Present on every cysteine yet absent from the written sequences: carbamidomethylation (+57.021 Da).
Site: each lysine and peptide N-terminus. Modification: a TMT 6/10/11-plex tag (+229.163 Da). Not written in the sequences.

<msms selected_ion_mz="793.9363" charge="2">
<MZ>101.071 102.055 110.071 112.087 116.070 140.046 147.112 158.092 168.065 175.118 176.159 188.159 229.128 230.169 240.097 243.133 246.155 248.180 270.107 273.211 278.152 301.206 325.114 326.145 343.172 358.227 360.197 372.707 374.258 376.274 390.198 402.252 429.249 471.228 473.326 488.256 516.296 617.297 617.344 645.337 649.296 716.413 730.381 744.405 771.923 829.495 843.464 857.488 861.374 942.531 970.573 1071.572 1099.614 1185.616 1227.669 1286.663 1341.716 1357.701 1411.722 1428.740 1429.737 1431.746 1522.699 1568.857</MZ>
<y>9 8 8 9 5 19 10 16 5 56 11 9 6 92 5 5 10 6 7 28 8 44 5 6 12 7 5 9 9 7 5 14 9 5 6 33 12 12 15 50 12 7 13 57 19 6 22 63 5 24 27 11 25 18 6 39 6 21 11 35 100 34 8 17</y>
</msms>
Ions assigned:
- y1 +R, 175.118
- y2 +A, 246.155
- y3 +N, 360.197
- y4 +Q, 488.256
- y5 +E, 617.297
- y6 +L, 730.381
- y7 +L, 843.464
- y8 +V, 942.531
- y9 +E, 1071.572
- y10 +N, 1185.616
- y11 +T, 1286.663
- b1 +A, 301.206
- b2 +T, 402.252
- b3 +N, 516.296
- b4 +E, 645.337
- b5 +V, 744.405
- b6 +L, 857.488
- b7 +L, 970.573
- b8 +E, 1099.614
- b9 +Q, 1227.669
- b10 +N, 1341.716
- y1-NH3, 158.092
- y2-NH3, 229.128
- y3-NH3, 343.172
- y4-NH3, 471.228
- a1, 273.211
- a2, 374.258
- a4, 617.344
- a5, 716.413
- a6, 829.495
- internal-LE, 243.133
- imm(Q), 101.071
- imm(E), 102.055
- imm(R-NH3), 112.087
- cleaved tag, 230.169
Candidate: ATNEVLLEQNAR (99%)
PTMs: only the fixed ones
Monoisotopic mass: 1585.8627 Da
Mass error: -2.9 ppm
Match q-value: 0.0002
Protein: C3H1-type domain-containing protein (NEMVEDRAFT_v1g242949, A7S573)
Measured neutral mass: 1585.858 Da
Order not shown by the fragments: none

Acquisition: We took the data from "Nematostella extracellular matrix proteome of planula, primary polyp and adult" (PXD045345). Source organism: Nematostella vectensis. Conditions of this sample: material: decellularized mesoglea (extracellular matrix). Proteins were cut into peptides with trypsin. The peptides were measured on Q Exactive.